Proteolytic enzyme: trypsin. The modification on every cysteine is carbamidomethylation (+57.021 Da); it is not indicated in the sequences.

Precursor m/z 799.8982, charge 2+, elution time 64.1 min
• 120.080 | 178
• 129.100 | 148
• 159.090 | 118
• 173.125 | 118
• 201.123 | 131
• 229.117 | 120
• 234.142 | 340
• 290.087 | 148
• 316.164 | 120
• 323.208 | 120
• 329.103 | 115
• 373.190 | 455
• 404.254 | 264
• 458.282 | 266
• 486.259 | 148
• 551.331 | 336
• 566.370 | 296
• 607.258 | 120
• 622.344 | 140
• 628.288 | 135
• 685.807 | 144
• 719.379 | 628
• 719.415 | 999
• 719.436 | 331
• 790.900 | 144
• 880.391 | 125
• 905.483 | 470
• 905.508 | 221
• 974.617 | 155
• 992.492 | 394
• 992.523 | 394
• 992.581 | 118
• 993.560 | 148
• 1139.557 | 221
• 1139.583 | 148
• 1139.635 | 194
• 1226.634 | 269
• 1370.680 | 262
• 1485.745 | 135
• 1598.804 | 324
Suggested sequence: LDSGSFSWPAFGISK
Reliability: secure, 99%
PTMs: none
Precursor error: +2.6 ppm
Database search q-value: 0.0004
Precursor neutral mass: 1597.782 Da
Ions assigned: 719.42 (y7+); 905.48 (y8+); 373.19 (internal-PAFG); 992.52 (y9+); 234.14 (y2+); 1226.63 (y11+); 404.25 (y4+); 1370.68 (y13+); 120.08 (Imm-F); 1139.58 (y10+); 790.90 (precursor-H2O++); 622.34 (y6+); 201.12 (a2+); 880.39 (b8+); 229.12 (b2+); 316.16 (internal-PAF); 159.09 (Imm-W)